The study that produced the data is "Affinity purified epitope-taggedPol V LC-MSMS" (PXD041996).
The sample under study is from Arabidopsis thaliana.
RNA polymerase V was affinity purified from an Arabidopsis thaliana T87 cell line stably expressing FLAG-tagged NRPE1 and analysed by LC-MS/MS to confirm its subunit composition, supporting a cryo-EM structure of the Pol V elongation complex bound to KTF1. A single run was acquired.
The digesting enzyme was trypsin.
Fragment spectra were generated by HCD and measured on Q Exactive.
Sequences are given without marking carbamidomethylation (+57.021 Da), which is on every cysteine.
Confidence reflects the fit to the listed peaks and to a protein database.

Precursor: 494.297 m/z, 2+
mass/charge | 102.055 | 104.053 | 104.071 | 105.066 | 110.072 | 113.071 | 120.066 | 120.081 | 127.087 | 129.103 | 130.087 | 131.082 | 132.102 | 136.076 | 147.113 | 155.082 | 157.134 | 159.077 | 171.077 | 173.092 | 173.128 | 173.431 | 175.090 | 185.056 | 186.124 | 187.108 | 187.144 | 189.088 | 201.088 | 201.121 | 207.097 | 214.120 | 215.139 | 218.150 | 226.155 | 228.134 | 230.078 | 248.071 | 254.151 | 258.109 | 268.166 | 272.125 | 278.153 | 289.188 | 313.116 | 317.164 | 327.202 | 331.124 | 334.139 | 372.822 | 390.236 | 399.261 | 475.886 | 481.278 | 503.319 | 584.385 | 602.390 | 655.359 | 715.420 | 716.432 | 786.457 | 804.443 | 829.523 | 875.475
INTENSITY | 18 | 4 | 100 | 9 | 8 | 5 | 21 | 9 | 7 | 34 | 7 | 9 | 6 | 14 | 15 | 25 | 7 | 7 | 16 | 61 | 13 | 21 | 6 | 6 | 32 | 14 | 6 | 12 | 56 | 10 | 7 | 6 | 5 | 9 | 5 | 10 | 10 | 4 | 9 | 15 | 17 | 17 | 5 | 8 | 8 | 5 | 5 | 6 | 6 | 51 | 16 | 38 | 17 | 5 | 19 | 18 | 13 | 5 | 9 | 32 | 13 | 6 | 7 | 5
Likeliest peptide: GTINVLTAAK - 99%
Molecular formula: C43H78N12O14
Monoisotopic mass: 986.5760 Da
Matched intensity: 20%
Precursor neutral mass: 986.579 Da
Order not shown by the fragments: G1-T2
Interpreted peaks: 147.113 is y1, 218.150 is y2, 289.188 is y3, 390.236 is y4, 503.319 is y5, 602.390 is y6, 716.432 is y7, 829.523 is y8, 159.077 is b2, 129.103 is y1-H2O, 130.087 is y1-NH3, 201.121 is y2-NH3, 254.151 is b3-H2O, 131.082 is a2